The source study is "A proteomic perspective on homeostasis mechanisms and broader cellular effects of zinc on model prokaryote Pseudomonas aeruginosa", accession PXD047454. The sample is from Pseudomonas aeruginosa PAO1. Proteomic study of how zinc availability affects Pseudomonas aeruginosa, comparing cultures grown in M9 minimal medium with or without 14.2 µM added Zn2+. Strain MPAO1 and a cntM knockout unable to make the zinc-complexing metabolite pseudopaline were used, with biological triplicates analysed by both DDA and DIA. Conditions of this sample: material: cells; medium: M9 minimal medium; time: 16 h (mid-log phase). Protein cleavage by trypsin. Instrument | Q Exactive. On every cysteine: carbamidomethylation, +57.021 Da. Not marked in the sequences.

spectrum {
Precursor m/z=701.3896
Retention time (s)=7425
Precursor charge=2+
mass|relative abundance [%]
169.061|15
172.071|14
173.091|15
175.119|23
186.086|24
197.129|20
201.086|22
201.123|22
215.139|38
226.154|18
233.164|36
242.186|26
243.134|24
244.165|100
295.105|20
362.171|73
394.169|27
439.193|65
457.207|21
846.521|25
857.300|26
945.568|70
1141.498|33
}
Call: EGGNVVDFVLKPK (confidence 0.90)
Bond coverage: 3 of 12 | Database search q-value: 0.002 | Taxon: Pseudomonas aeruginosa | Neutral mass: 1400.765 Da
What each peak is:
169.061 b2-H2O
226.154 y2-H2O
244.165 y2
362.171 internal VDF
439.193 b5-H2O
457.207 b5
846.521 y7
945.568 y8